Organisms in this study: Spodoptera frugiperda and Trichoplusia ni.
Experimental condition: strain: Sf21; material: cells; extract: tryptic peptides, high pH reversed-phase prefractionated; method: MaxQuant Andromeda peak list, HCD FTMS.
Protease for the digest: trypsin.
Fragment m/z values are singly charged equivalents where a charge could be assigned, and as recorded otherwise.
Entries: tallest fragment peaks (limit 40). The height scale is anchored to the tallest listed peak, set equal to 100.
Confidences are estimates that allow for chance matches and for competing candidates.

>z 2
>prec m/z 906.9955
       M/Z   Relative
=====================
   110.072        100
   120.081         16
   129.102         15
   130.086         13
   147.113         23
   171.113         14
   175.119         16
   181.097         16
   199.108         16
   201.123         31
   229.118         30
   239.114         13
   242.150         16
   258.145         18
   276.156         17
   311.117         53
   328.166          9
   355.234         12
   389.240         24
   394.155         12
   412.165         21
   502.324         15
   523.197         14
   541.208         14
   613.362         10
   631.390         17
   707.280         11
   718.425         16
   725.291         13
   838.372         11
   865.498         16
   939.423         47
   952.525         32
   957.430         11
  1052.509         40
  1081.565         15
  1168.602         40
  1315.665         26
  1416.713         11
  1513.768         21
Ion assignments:
* 147.113 = y1
* 276.156 = y2
* 389.240 = y3
* 502.324 = y4
* 311.117 = b2
* 412.165 = b3
* 541.208 = b4
* 957.430 = b8
* 129.102 = y1-H2O
* 130.086 = y1-NH3
* 258.145 = y2-H2O
* 613.362 = y5-NH3
* 394.155 = b3-H2O
* 523.197 = b4-H2O
* 725.291 = b6-H2O
* 838.372 = b7-H2O
* 939.423 = b8-H2O
* 1052.509 = b9-H2O
* 239.114 = internal HT
* 242.150 = internal IQ
* 355.234 = internal LIQ
* 110.072 = imm(H)
Sequences that fit:
1. [+42.0106]-MHTETTLTLIQILEK: 0.99
Matched intensity: 59%
Bonds covered: 8 of 14
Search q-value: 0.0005
Residues the ladder does not order: M1-H2, T5-T8, L9-Q11